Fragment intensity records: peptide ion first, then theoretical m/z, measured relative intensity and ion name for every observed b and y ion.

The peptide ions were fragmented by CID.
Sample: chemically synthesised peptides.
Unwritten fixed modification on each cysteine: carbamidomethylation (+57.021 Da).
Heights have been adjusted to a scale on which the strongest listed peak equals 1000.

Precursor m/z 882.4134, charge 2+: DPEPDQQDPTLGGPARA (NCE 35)
342.130 (60) <b3>
371.714 (10) <y8++>
414.246 (40) <y4>
439.182 (20) <b4>
471.267 (80) <y5>
528.289 (250) <y6>
554.209 (40) <b5>
605.812 (10) <y12++>
641.373 (80) <y7>
663.326 (10) <y13++>
682.268 (50) <b6>
711.852 (1000) <y14++>
742.421 (30) <y8>
776.374 (90) <y15++>
810.326 (180) <b7>
824.900 (140) <y16++>
837.890 (210) <b16++>
839.473 (610) <y9>
925.353 (230) <b8>
954.500 (170) <y10>
1082.559 (90) <y11>
1123.454 (30) <b10>
1210.617 (80) <y12>
1236.538 (90) <b11>
1293.559 (30) <b12>
1325.644 (20) <y13>
1350.581 (20) <b13>
1422.697 (160) <y14>

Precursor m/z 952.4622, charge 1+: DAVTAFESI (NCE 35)
348.177 (20) <y3>
387.187 (30) <b4>
458.225 (120) <b5>
495.245 (90) <y4>
566.282 (80) <y5>
605.293 (370) <b6>
667.330 (290) <y6>
734.336 (940) <b7>
766.398 (70) <y7>
821.368 (1000) <b8>

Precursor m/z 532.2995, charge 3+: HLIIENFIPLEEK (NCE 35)
308.171 (170) <y5++>
360.706 (20) <b6++>
364.713 (90) <y6++>
434.240 (390) <b7++>
438.247 (20) <y7++>
477.318 (50) <b4>
490.782 (920) <b8++>
495.269 (20) <y8++>
518.282 (10) <y4>
606.361 (30) <b5>
615.335 (1000) <y5>
616.332 (310) <y10++>
720.404 (130) <b6>
728.419 (160) <y6>
729.416 (60) <y12++>
867.472 (380) <b7>
875.487 (20) <y7>
980.556 (60) <b8>

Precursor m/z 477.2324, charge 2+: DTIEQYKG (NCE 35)
204.134 (90) <y2>
217.082 (260) <b2>
312.653 (400) <y5++>
330.166 (80) <b3>
367.198 (150) <y3>
369.195 (200) <y6++>
419.719 (30) <y7++>
439.716 (1000) <b7++>
459.209 (240) <b4>
495.256 (170) <y4>
587.267 (100) <b5>
624.299 (650) <y5>
737.383 (610) <y6>
750.330 (280) <b6>

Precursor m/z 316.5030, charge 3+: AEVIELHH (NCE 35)
156.077 (40) <y1>
201.087 (190) <b2>
203.614 (80) <y3++>
293.136 (10) <y2>
300.155 (30) <b3>
324.677 (60) <y5++>
374.211 (1000) <y6++>
396.716 (10) <b7++>
406.220 (40) <y3>
413.239 (10) <b4>
438.732 (100) <y7++>
535.262 (110) <y4>
542.282 (10) <b5>

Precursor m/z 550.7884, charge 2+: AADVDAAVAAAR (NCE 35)
175.119 (90) <y1>
246.156 (220) <y2>
258.108 (230) <b3>
315.190 (30) <y7++>
317.193 (500) <y3>
357.177 (260) <b4>
388.230 (700) <y4>
422.238 (20) <y9++>
472.204 (210) <b5>
479.751 (100) <y10++>
487.299 (550) <y5>
515.270 (170) <y11++>
543.241 (70) <b6>
558.336 (440) <y6>
614.278 (360) <b7>
629.373 (360) <y7>
713.346 (550) <b8>
744.400 (1000) <y8>
784.384 (480) <b9>
843.468 (160) <y9>
855.421 (260) <b10>
926.458 (170) <b11>
958.495 (260) <y10>

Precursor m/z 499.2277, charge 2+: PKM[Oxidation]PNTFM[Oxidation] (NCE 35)
166.053 (565) <y1>
226.155 (478) <b2>
313.122 (478) <y2>
373.190 (435) <b3>
414.169 (217) <y3>
416.705 (391) <b7++>
450.701 (130) <y7++>
470.243 (87) <b4>
528.212 (43) <y4>
584.286 (261) <b5>
625.265 (783) <y5>
685.334 (348) <b6>
772.300 (435) <y6>
832.402 (1000) <b7>
900.395 (130) <y7>

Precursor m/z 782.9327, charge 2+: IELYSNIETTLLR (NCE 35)
243.134 (180) <b2>
288.203 (80) <y2>
356.218 (210) <b3>
401.287 (130) <y3>
502.335 (190) <y4>
519.281 (100) <b4>
603.382 (310) <y5>
605.327 (30) <y10++>
606.313 (40) <b5>
661.869 (520) <y11++>
720.356 (100) <b6>
726.391 (30) <y12++>
732.425 (900) <y6>
833.440 (220) <b7>
845.509 (270) <y7>
959.552 (340) <y8>
962.483 (80) <b8>
1046.584 (1000) <y9>
1063.531 (60) <b9>
1164.578 (50) <b10>
1209.647 (520) <y10>
1277.662 (50) <b11>
1322.731 (330) <y11>
1390.746 (60) <b12>
1451.774 (10) <y12>

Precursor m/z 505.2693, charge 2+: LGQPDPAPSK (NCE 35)
171.113 (40) <b2>
299.171 (260) <b3>
331.198 (130) <y3>
356.187 (20) <y7++>
402.235 (10) <y4>
420.217 (120) <y8++>
499.287 (110) <y5>
511.251 (20) <b5>
614.314 (20) <y6>
679.341 (80) <b7>
711.367 (1000) <y7>
839.426 (20) <y8>
896.447 (30) <y9>

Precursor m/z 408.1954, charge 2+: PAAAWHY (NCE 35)
169.097 (370) <b2>
182.081 (70) <y1>
240.134 (150) <b3>
311.171 (80) <b4>
317.658 (740) <b6++>
319.140 (150) <y2>
324.150 (20) <y5++>
497.251 (40) <b5>
505.219 (140) <y3>
576.257 (180) <y4>
634.310 (150) <b6>
647.294 (1000) <y5>
718.331 (390) <y6>

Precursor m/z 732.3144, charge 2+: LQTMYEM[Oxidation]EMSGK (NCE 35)
242.150 (140) <b2>
291.166 (80) <y3>
343.198 (100) <b3>
422.207 (50) <y4>
474.238 (30) <b4>
495.699 (20) <y8++>
551.249 (60) <y5>
611.743 (60) <y10++>
637.301 (50) <b5>
675.772 (70) <y11++>
698.285 (90) <y6>
766.344 (20) <b6>
827.327 (210) <y7>
913.379 (40) <b7>
990.391 (440) <y8>
1042.422 (40) <b8>
1121.431 (290) <y9>
1173.463 (70) <b9>
1222.479 (1000) <y10>
1260.495 (50) <b10>
1317.516 (20) <b11>

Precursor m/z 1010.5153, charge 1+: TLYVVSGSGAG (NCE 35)
378.202 (30) <b3>
435.183 (40) <y6>
477.271 (50) <b4>
534.252 (60) <y7>
576.339 (130) <b5>
633.320 (40) <y8>
663.371 (70) <b6>
720.393 (70) <b7>
796.384 (80) <y9>
807.425 (170) <b8>
864.446 (150) <b9>
935.483 (1000) <b10>

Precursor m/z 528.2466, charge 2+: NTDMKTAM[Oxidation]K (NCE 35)
216.098 (511) <b2>
294.148 (111) <y2>
295.634 (67) <b5++>
297.668 (22) <y5++>
331.125 (289) <b3>
363.188 (289) <y6++>
365.185 (133) <y3>
381.676 (67) <b7++>
420.701 (444) <y7++>
455.194 (89) <b8++>
462.165 (333) <b4>
466.233 (622) <y4>
471.225 (778) <y8++>
590.260 (44) <b5>
594.328 (400) <y5>
691.308 (111) <b6>
725.368 (800) <y6>
762.345 (89) <b7>
840.395 (1000) <y7>
909.380 (244) <b8>
941.443 (44) <y8>